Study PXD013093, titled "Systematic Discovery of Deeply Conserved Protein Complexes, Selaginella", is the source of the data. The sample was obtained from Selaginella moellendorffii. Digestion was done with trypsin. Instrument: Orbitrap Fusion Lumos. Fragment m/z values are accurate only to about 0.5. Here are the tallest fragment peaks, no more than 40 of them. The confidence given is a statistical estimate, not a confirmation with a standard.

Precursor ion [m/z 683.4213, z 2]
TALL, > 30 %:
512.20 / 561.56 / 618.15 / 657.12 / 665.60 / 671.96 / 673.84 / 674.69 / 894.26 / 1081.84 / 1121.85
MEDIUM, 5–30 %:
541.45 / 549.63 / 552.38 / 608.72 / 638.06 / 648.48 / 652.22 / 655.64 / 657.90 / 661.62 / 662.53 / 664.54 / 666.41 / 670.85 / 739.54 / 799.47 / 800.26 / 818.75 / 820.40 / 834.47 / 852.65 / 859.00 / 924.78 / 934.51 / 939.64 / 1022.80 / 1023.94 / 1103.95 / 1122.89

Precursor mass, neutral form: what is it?
It comes to 1364.828 Da, via (m/z − 1.00728) × 2.

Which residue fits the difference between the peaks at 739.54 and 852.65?
Observed difference: 113.11. Matching residue: leucine or isoleucine (L/I). Residue mass: 113.08.

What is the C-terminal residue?
Leucine or isoleucine, L/I.

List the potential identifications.
EALKPAELGLVLL (99%)

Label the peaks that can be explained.
b11++ (561.56) | b12++ (618.15) | precursor-H2O++ (674.69) | b7 (739.54) | b8-H2O (834.47) | b8 (852.65) | y9 (924.78) | b11 (1121.85) | b11 isotope (1122.89)

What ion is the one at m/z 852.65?
m/z 852.65 represents b8, namely the first 8 residues (EALKPAEL), charge 1+.